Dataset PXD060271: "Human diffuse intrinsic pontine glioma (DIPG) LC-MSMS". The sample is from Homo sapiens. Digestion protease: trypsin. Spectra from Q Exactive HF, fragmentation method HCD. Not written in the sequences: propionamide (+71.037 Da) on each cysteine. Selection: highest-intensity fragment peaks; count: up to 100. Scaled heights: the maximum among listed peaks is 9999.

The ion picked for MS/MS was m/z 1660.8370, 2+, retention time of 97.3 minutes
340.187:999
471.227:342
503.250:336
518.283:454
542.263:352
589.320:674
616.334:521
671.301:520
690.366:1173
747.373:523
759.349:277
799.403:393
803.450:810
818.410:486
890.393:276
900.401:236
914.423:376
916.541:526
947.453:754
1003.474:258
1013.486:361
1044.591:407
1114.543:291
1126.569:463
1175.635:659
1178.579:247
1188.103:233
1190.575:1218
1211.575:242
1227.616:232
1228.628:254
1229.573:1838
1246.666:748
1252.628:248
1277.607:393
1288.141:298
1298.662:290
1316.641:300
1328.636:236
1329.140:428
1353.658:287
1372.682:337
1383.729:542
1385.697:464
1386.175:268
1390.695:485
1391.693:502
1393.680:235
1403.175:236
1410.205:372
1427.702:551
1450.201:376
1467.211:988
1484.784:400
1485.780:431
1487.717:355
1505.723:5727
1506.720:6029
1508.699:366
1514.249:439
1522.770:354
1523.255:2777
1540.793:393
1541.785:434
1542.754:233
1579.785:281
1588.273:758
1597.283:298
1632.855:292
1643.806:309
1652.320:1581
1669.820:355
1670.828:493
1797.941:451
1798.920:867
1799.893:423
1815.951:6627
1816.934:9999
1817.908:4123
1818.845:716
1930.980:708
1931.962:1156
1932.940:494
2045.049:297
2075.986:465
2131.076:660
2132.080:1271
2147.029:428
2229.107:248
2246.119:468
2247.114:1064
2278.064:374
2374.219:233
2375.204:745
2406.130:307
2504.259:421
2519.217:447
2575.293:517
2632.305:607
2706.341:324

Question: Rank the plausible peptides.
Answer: YLPELMAEKDSLDPSFTHAMQLLTAEIEK
Certainty: 99%

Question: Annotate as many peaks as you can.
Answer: 340.187 internal-LPE, 471.227 internal-PELM, 503.250 b4, 518.283 y4, 542.263 internal-PELMA, 589.320 y5, 616.334 b5, 690.366 y6, 747.373 b6, 803.450 y7, 818.410 b7, 916.541 y8, 947.453 b8, 1044.591 y9, 1114.543 y20-H2O 2+, 1175.635 y10, 1190.575 b10, 1246.666 y11, 1277.607 b11, 1372.682 b12-H2O, 1383.729 y12, 1390.695 b12, 1391.693 b12 iso1, 1393.680 b25-NH3 2+, 1484.784 y13, 1485.780 y13 iso1, 1487.717 b13-H2O, 1505.723 b13, 1506.720 b13 iso1, 1514.249 b27-H2O 2+, 1522.770 y27 2+, 1523.255 b27 2+, 1652.320 prec-NH3 2+, 1797.941 y16-H2O, 1798.920 y16-NH3, 1815.951 y16, 1818.845 b16-H2O, 1930.980 y17, 2131.076 y19, 2132.080 y19 iso1, 2246.119 y20, 2247.114 y20 iso1, 2374.219 y21